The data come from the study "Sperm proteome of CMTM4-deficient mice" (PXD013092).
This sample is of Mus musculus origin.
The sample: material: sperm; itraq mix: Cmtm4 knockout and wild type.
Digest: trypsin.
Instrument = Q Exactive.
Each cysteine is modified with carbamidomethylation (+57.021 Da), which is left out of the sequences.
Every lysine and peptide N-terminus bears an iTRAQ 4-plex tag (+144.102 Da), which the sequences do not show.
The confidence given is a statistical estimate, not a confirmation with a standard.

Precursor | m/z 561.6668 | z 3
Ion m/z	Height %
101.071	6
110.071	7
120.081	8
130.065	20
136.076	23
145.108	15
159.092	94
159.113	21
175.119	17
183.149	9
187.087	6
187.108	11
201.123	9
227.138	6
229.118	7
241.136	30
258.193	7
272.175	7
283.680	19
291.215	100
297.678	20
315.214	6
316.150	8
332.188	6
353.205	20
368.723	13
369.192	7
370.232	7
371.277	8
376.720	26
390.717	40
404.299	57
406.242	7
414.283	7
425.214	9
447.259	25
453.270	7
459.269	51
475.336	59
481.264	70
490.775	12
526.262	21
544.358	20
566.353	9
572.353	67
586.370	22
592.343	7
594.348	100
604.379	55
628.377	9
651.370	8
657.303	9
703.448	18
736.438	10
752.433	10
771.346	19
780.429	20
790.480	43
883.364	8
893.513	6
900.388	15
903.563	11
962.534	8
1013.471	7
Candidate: AHQLWLSVEALK
Probability correct: 99%
Modifications: only the fixed ones
Monoisotopic mass: 1681.9759 Da
Precursor error: +1.6 ppm
Explained intensity: 66%
Cleavages seen: 10 of 11
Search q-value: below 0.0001
Protein: MICOS complex subunit Mic60 (Immt, Q8CAQ8)
Protein's organism: Mus musculus
Matched peaks: b4 = 594.348, y1 = 291.215, immonium W = 159.092, b3 = 481.264, y3 = 475.336, y2 = 404.299, y4 = 604.379, y6 = 790.480, b5(2+) = 390.717, b3(2+) = 241.136, b6(2+) = 447.259, y4-H2O = 586.370, internal SV-CO = 159.113, b2 = 353.205, b5 = 780.429, b4(2+) = 297.678, y5 = 703.448, intact tag = 145.108, b7(2+) = 490.775, y7 = 903.563, internal SV = 187.108, a5 = 752.433, a4 = 566.353, internal LS = 201.123, b7-H2O = 962.534, internal SVE = 316.150, a3 = 453.270, immonium H = 110.071, internal VE = 229.118, b6 = 893.513, immonium Q = 101.071